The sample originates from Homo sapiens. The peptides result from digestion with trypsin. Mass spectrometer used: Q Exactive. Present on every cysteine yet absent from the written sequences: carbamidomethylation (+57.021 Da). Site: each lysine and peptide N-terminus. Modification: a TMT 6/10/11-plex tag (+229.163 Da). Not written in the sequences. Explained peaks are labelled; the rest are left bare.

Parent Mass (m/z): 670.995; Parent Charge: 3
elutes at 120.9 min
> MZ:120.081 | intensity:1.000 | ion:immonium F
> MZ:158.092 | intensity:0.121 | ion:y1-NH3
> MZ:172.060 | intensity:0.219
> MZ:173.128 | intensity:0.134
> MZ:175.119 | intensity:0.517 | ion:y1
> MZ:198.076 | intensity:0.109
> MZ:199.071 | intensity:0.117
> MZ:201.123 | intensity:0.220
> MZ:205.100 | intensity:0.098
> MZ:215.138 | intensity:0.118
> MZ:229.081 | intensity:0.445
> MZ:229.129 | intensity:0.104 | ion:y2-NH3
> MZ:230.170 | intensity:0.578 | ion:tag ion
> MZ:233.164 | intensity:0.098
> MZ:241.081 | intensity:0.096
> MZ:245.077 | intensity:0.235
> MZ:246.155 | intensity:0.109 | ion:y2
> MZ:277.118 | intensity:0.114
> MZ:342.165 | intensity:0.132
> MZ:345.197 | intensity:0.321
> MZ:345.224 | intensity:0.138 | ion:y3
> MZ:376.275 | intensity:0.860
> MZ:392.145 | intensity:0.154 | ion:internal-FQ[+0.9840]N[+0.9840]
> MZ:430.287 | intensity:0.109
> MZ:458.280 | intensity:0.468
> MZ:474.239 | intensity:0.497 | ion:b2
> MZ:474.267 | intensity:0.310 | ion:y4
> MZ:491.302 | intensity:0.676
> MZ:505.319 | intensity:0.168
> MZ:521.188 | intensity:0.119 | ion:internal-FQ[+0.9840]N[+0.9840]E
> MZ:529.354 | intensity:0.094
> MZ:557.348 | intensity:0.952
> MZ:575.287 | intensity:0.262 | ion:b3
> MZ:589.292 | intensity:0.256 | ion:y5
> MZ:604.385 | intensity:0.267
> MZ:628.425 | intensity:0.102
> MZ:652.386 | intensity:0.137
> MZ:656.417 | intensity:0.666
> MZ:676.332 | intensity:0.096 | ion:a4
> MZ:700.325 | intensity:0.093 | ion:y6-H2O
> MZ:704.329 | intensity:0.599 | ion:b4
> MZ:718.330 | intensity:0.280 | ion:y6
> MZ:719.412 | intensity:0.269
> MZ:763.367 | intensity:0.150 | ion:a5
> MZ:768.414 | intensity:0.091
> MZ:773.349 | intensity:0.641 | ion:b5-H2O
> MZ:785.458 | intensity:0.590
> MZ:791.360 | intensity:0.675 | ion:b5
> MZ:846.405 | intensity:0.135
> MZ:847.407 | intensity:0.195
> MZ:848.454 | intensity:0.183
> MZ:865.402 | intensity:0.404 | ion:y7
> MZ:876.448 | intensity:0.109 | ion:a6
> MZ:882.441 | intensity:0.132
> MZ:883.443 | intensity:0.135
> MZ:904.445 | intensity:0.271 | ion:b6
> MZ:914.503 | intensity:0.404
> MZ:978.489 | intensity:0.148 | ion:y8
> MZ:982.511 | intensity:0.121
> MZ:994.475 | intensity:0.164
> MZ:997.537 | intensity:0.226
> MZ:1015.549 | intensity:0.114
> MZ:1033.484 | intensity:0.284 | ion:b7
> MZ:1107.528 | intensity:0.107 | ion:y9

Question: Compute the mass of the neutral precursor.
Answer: A neutral mass of 2009.963 Da follows from (m/z − 1.00728) × 3.

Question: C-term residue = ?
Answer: That is arginine (R).

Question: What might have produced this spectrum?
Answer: EDTESLEIFQ[+0.9840]N[+0.9840]EVAR (prob. 98%)

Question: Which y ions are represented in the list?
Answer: y1, y2, y3, y4, y5, y6, y7, y8 and y9.

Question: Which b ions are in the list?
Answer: b2, b3, b4, b5, b6 and b7.

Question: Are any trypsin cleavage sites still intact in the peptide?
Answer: None.